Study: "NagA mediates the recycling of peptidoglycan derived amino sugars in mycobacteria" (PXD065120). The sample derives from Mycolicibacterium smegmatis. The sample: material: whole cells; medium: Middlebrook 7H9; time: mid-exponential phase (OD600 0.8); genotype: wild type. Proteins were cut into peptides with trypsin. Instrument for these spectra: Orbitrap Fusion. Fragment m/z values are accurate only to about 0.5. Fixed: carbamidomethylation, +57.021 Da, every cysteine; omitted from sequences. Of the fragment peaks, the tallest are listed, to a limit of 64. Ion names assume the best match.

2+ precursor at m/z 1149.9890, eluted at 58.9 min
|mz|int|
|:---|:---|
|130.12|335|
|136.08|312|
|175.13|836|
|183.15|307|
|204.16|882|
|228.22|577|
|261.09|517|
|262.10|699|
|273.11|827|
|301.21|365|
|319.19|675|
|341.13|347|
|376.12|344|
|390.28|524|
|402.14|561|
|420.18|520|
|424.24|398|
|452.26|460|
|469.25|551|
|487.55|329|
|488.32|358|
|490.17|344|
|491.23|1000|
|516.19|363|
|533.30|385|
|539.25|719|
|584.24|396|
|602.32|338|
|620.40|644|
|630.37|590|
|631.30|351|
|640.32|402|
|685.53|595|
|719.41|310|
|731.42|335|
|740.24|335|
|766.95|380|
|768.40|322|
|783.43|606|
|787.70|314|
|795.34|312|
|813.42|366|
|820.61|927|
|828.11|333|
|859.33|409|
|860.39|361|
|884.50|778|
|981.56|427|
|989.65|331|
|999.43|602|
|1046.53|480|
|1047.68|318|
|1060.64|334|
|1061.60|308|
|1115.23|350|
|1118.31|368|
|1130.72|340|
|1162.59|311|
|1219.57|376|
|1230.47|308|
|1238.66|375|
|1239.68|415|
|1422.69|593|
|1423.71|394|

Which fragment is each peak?
204.16 [y2 +GK]; 319.19 [y3 +D]; 390.28 [y4 +A]; 491.23 [y5 +T]; 620.40 [y6 +E]; 783.43 [y7 +Y]; 884.50 [y8 +T]; 999.43 [y9 +D]; 1162.59 [y10 +Y]; 1422.69 [y12 +PY]; 273.11 [b3 +GTN]; 420.18 [b4 +M[Oxidation]]; 533.30 [b5 +L]; 402.14 [b4-H2O]; 136.08 [Imm-Y]; 1423.71 [y12 isotope]

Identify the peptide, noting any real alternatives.
GTNM[Oxidation]LDTGAPYYDTYETADGK [0.99]

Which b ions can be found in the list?
b3, b4 and b5.

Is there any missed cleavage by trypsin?
The peptide contains none.

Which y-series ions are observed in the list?
y2, y3, y4, y5, y6, y7, y8, y9, y10 and y12.